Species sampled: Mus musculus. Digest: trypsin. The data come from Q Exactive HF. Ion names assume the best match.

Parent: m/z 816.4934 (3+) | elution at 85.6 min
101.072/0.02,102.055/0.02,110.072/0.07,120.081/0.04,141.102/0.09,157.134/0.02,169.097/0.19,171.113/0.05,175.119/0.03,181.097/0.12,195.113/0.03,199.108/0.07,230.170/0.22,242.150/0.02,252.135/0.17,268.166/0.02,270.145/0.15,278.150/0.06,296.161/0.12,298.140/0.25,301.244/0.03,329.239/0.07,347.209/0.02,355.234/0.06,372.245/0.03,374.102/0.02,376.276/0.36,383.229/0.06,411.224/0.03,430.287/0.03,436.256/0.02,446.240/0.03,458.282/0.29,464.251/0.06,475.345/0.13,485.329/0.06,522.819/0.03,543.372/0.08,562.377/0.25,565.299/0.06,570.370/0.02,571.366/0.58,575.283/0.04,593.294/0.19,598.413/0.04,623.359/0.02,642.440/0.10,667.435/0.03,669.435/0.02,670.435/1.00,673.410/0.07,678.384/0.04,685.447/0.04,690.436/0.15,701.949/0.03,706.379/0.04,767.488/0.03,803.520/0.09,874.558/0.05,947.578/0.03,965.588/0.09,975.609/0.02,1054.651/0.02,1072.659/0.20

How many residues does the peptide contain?
19 residues long.

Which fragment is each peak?
y1 +K[+229.1629] at 376.276; y2 +V at 475.345; y3 +S at 562.377; y4 +Q at 690.436; y5 +I at 803.520; y6 +A at 874.558; y7 +T at 975.609; y8 +P at 1072.659; b1 +[+229.1629]-V at 329.239; b2 +E at 458.282; b3 +L at 571.366; b4 +V at 670.435; b5 +P at 767.488; b7 +PT at 965.588; y4-NH3 at 673.410; y8-H2O at 1054.651; b7-H2O at 947.578; a1 at 301.244; a2 at 430.287; a3 at 543.372; a4 at 642.440; int PA-CO at 141.102; int PA at 169.097; int PT-CO at 171.113; int PT-H2O at 181.097; int PP at 195.113; int PT at 199.108; int IQ at 242.150; int TPA-H2O at 252.135; int TPA at 270.145; int PPT-H2O at 278.150; int PPT at 296.161; int PAE at 298.140; int IPTA at 383.229; int PAEI at 411.224; int PPTPA at 464.251; int PPTPAE at 593.294; immonium Q at 101.072; immonium E at 102.055; tag ion at 230.170

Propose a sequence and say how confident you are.
1) [+229.1629]-VELVPPTPAEIPTAIQSVK[+229.1629] (99%)

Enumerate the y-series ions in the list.
y1, y2, y3, y4, y5, y6, y7 and y8.

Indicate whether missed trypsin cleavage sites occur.
Missed sites: 0.

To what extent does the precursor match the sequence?
Error in ppm: +5.4 (calculated m/z 816.4890).